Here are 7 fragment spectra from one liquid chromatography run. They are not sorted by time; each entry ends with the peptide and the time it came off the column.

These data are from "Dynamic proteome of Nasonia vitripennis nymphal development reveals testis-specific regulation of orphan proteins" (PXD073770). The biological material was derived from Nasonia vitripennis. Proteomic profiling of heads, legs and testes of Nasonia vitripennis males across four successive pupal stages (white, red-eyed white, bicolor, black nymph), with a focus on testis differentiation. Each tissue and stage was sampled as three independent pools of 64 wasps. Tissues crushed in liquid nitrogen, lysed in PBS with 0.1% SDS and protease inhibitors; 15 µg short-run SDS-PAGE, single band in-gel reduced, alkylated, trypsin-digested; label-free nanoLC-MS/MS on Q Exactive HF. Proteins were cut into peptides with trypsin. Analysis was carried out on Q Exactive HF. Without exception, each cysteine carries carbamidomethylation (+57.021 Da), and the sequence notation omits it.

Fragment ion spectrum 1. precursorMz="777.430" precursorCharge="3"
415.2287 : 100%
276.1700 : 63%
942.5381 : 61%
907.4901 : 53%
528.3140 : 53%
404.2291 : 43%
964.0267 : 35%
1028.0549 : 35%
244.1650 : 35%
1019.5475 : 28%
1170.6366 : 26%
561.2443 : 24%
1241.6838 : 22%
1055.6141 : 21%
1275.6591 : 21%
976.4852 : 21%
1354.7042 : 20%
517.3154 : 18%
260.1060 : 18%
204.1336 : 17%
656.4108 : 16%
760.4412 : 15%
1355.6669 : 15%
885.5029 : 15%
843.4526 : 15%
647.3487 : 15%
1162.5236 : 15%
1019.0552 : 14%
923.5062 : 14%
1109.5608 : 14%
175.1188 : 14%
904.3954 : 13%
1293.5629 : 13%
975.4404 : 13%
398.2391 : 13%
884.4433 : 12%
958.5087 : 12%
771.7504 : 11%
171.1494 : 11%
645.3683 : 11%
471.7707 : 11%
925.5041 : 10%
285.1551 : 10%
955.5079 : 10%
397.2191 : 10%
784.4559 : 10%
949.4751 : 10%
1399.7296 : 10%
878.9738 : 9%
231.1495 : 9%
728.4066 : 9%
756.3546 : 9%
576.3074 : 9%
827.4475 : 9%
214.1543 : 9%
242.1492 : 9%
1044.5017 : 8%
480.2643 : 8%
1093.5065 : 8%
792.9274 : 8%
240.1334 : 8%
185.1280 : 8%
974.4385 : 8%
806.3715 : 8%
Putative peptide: FKQLGATTELADLGTQKLPNGK
Certainty: 99%
Could also be: none
Identified fragments: 185.13 (LA internal) | 204.13 (y2) | 214.15 (QL-CO internal) | 242.15 (QL internal) | 276.17 (b2) | 397.22 (y4-H2O) | 404.23 (b3) | 415.23 (y4) | 471.77 (y9++) | 517.32 (b4) | 528.31 (y5) | 645.37 (b6) | 656.41 (y6) | 728.41 (b7-H2O) | 771.75 (p-NH3+++) | 784.46 (y7) | 792.93 (y15++) | 843.45 (y16++) | 878.97 (y17++) | 885.50 (y8) | 907.49 (y18++) | 925.50 (y9-NH3) | 942.54 (y9) | 955.51 (y19-NH3++) | 958.51 (b9-H2O) | 964.03 (y19++) | 1019.06 (y20-H2O++) | 1019.55 (y20-NH3++) | 1028.05 (y20++) | 1055.61 (y10) | 1170.64 (y11) | 1241.68 (y12) | 1275.66 (b12)
RT: 55.5 min

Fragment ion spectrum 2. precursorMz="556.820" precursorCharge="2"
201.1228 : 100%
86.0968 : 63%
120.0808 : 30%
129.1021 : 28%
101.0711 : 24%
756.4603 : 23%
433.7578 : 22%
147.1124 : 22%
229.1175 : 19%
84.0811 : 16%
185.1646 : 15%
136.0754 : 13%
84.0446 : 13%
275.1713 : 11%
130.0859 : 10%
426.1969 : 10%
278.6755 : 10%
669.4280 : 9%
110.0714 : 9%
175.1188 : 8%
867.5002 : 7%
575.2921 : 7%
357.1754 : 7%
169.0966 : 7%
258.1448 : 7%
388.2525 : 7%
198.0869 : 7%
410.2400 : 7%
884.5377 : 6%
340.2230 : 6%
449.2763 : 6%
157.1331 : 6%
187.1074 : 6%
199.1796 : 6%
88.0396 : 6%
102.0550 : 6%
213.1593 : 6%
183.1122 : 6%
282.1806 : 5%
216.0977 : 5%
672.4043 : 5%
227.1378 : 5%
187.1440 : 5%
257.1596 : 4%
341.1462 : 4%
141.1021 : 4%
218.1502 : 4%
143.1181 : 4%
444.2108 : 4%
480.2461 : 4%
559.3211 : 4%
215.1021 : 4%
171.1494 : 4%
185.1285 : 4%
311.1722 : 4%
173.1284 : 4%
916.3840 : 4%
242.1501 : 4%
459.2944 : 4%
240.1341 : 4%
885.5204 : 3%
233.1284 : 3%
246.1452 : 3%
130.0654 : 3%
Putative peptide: DIQSLPAIQK
Certainty: 99%
Could also be: none
Identified fragments: 84.04 (Q-NH3 immonium) | 84.08 (K-NH3 immonium) | 86.10 (L/I immonium) | 88.04 (a1) | 101.07 (Q immonium) | 129.10 (y1-H2O) | 130.09 (y1-NH3) | 141.10 (PA-CO internal) | 147.11 (y1) | 157.13 (AI-CO internal) | 169.10 (PA internal) | 185.13 (AI internal) | 198.09 (QS-H2O internal) | 201.12 (a2) | 216.10 (QS internal) | 229.12 (b2) | 242.15 (IQ internal) | 257.16 (y2-H2O) | 258.14 (y2-NH3) | 275.17 (y2) | 278.68 (y5++) | 282.18 (LPA internal) | 357.18 (b3) | 388.25 (y3) | 410.24 (PAIQ internal) | 426.20 (b4-H2O) | 433.76 (y8-H2O++) | 444.21 (b4) | 459.29 (y4) | 669.43 (y6) | 756.46 (y7) | 867.50 (y8-NH3)
RT: 51.1 min

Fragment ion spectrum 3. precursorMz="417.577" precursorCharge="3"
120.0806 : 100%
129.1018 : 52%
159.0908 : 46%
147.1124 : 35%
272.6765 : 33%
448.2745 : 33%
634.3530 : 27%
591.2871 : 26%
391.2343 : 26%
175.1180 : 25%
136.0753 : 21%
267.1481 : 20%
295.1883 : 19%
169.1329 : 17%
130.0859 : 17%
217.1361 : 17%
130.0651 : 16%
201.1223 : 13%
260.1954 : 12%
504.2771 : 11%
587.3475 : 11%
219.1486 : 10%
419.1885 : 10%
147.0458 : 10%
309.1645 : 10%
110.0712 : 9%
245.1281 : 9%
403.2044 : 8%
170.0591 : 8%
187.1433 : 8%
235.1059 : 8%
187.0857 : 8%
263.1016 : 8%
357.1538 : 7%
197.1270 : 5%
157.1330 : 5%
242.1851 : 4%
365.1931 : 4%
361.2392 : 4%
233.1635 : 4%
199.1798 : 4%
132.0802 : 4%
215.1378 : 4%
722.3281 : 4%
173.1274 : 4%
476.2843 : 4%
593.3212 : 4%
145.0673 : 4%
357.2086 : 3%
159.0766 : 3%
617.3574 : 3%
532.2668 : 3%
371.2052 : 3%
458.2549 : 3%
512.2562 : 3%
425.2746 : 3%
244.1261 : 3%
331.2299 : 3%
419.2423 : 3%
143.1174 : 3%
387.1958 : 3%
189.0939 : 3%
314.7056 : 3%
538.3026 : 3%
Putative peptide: LKDFIWSTLK
Certainty: 99%
Could also be: none
Identified fragments: 120.08 (F immonium) | 129.10 (y1-H2O) | 130.09 (y1-NH3) | 147.11 (y1) | 159.09 (W immonium) | 242.19 (b2) | 244.13 (b4-NH3++) | 260.20 (y2) | 309.16 (y5-NH3++) | 357.21 (b3) | 361.24 (y3) | 448.27 (y4) | 476.28 (a4) | 504.28 (b4) | 617.36 (b5) | 634.35 (y5)
RT: 64.6 min

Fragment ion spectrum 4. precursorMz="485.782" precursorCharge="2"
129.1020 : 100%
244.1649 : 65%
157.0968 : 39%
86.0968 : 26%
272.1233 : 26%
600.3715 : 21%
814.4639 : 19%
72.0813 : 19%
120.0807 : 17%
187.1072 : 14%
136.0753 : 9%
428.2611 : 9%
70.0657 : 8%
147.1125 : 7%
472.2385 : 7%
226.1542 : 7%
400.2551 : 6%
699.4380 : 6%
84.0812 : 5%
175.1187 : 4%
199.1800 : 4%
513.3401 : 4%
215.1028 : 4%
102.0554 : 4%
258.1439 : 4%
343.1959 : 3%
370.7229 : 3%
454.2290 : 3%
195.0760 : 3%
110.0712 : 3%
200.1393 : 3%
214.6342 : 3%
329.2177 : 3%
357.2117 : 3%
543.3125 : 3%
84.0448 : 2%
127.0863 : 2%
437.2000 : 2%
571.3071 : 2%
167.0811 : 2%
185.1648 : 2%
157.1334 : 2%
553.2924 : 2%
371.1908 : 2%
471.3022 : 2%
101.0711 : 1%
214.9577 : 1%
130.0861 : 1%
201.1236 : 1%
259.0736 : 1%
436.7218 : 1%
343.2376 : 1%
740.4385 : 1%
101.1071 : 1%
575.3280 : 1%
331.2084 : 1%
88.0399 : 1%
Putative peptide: GVDVSLGVPK
Certainty: 99%
Could also be: none
Identified fragments: 70.07 (P immonium) | 72.08 (V immonium) | 84.08 (K-NH3 immonium) | 86.10 (L/I immonium) | 88.04 (D immonium) | 101.11 (K immonium) | 129.10 (a2) | 130.09 (y1-NH3) | 147.11 (y1) | 157.10 (b2) | 187.11 (VS internal) | 201.12 (SL internal) | 215.10 (VD internal) | 226.15 (y2-H2O) | 244.16 (y2) | 258.14 (SLG internal) | 272.12 (b3) | 343.20 (a4) | 357.21 (VSLG internal) | 371.19 (b4) | 400.26 (y4) | 513.34 (y5) | 543.31 (a6) | 553.29 (b6-H2O) | 571.31 (b6) | 600.37 (y6) | 699.44 (y7) | 814.46 (y8)
RT: 49.5 min

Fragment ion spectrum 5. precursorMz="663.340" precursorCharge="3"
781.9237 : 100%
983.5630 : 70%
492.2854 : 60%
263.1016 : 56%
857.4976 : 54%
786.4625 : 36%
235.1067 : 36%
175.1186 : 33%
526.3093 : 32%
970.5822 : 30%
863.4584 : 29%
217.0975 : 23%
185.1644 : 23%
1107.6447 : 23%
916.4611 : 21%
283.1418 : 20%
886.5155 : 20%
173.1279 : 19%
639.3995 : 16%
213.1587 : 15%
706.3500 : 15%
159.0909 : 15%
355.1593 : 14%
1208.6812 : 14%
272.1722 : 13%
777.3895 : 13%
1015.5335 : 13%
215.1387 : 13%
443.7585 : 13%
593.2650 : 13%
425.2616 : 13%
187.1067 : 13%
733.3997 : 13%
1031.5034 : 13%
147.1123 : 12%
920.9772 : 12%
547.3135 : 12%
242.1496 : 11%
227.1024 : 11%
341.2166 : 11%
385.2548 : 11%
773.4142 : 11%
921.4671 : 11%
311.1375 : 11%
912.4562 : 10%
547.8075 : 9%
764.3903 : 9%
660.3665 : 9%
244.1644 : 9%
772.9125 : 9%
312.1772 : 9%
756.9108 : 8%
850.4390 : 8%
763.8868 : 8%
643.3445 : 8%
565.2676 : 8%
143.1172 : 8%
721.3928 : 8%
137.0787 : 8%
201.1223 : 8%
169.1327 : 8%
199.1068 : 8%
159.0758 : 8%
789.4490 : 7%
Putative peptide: FDYPEQTHLAFITLHR
Certainty: 99%
Could also be: none
Identified fragments: 175.12 (y1) | 199.11 (PE-CO internal) | 215.14 (IT internal) | 227.10 (PE internal) | 235.11 (a2) | 263.10 (b2) | 312.18 (y2) | 355.16 (PEQ internal) | 425.26 (y3) | 526.31 (y4) | 593.27 (b10-NH3++) | 639.40 (y5) | 660.37 (y11-NH3++) | 706.35 (PEQTHL internal) | 733.40 (y12++) | 772.91 (y13-H2O++) | 773.41 (y13-NH3++) | 781.92 (y13++) | 786.46 (y6) | 857.50 (y7) | 863.46 (y14++) | 912.46 (y15-NH3++) | 920.98 (y15++) | 970.58 (y8) | 1107.64 (y9) | 1208.68 (y10)
RT: 66.8 min

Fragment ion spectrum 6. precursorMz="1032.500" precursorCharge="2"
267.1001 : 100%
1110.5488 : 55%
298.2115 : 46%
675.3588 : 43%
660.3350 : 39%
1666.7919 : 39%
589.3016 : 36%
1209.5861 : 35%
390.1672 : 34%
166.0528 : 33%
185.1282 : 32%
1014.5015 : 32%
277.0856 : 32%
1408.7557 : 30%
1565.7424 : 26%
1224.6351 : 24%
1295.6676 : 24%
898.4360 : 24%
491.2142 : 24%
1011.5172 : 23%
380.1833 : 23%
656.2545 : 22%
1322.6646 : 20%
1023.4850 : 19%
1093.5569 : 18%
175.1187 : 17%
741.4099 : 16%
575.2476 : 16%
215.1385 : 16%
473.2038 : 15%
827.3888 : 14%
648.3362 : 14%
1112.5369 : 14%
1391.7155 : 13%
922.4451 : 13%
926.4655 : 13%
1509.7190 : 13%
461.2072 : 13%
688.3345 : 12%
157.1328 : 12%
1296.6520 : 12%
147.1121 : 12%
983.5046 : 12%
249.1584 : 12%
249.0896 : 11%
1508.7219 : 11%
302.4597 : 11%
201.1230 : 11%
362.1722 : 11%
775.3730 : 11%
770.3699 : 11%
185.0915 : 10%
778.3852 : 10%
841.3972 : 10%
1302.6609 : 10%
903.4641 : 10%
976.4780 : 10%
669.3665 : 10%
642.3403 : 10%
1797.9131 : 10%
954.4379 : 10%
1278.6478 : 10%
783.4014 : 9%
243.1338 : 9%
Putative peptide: ALKNNQNDIVNAIM[Oxidation]ELTM[Oxidation]
Certainty: 90%
Could also be: none
Identified fragments: 157.13 (a2) | 166.05 (y1) | 185.13 (b2) | 215.14 (LT internal) | 243.13 (EL internal) | 249.09 (y2-H2O) | 267.10 (y2) | 277.09 (M[Oxidation]E internal) | 362.17 (y3-H2O) | 380.18 (y3) | 390.17 (IM[Oxidation]E internal) | 461.21 (AIM[Oxidation]E internal) | 491.21 (y4-H2O) | 648.34 (b12++) | 656.25 (y5) | 669.37 (b6) | 783.40 (b7) | 898.44 (b8) | 1011.52 (b9) | 1093.56 (b10-NH3) | 1224.64 (b11) | 1278.65 (b12-NH3) | 1295.67 (b12) | 1391.72 (b13-NH3) | 1408.76 (b13) | 1797.91 (b16)
RT: 83.5 min

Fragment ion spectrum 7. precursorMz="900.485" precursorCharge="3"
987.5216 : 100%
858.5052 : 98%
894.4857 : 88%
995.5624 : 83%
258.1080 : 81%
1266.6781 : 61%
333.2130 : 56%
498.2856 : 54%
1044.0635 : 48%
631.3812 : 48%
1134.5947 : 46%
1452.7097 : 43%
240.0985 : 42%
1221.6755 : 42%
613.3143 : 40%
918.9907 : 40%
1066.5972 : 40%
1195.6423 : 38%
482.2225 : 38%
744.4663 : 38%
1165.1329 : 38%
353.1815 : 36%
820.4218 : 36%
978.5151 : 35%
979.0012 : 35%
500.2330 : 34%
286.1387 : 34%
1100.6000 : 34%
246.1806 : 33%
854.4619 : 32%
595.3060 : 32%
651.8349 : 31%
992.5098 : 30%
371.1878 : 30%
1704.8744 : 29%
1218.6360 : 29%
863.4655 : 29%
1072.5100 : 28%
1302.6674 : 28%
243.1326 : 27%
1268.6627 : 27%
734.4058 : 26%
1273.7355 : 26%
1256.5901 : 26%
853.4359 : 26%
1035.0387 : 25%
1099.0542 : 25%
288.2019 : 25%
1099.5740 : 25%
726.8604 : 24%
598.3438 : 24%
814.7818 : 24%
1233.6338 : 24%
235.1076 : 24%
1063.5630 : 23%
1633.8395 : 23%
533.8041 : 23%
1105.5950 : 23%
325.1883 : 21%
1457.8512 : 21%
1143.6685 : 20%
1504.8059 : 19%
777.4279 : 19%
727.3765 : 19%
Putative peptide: EQIELLHELQSIAEAHNLGAAVSVK
Certainty: 99%
Could also be: none
Identified fragments: 240.10 (b2-H2O) | 243.13 (IE internal) | 246.18 (y2) | 258.11 (b2) | 333.21 (y3) | 353.18 (b3-H2O) | 371.19 (b3) | 482.22 (b4-H2O) | 498.29 (y10++) | 500.23 (b4) | 533.80 (y11++) | 595.31 (b5-H2O) | 613.31 (b5) | 631.38 (y7) | 651.83 (b11-H2O++) | 744.47 (y8) | 814.78 (y23+++) | 854.46 (y17++) | 858.51 (y9) | 863.47 (b7) | 894.49 (p-H2O+++) | 918.99 (y18++) | 978.52 (y19-H2O++) | 979.00 (y19-NH3++) | 987.52 (y19++) | 992.51 (b8) | 995.56 (y10) | 1035.04 (b18++) | 1044.06 (y20++) | 1063.56 (b19++) | 1066.60 (y11) | 1099.05 (b20++) | 1100.60 (y21++) | 1105.60 (b9) | 1134.59 (b21++) | 1165.13 (y22++) | 1195.64 (y12) | 1218.64 (b23-H2O++) | 1221.68 (y23++) | 1233.63 (b10) | 1266.68 (y13) | 1268.66 (b24-NH3++) | 1302.67 (b11-H2O) | 1504.81 (b13) | 1633.84 (b14) | 1704.87 (b15)
RT: 82.8 min